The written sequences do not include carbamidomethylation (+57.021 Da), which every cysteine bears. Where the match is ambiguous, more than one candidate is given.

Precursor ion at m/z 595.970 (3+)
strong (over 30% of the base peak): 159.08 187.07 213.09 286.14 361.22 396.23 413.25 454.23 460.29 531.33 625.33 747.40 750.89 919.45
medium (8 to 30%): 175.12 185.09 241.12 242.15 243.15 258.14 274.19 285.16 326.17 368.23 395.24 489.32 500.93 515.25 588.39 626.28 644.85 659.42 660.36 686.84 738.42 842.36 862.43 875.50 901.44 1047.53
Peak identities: y4 (489.32), y5 +V (588.39), y6 +A (659.42), y8 +SE (875.50), y12^2 (644.85), y14^2 +PD (750.89), y14^3 (500.93), b2 +N(deam)A (187.07), b3 +V (286.14), a2 (159.08), a3 (258.14), int. PDI (326.17), int. PDIQ (454.23), int. PDIQGD (626.28)
Match: N(deam)AVPDIQGDSEAVSVRK
Assignment confidence: 99%
Modifications: deamidation on N1
Formula: C74H124N22O29
Calculated mass: 1784.8905 Da
Share of listed intensity explained: 36%
Backbone bonds with an ion: 7 of 16
Protein: cAMP-dependent protein kinase inhibitor gamma (PKIG, Q9Y2B9)
Neutral mass: 1784.888 Da
Residues the ladder does not order: N1-A2, P4-D5, I6-D9, S10-E11, S14-K17

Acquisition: The biological source of the sample is Homo sapiens. Protease: trypsin. Precursor fragmentation: HCD.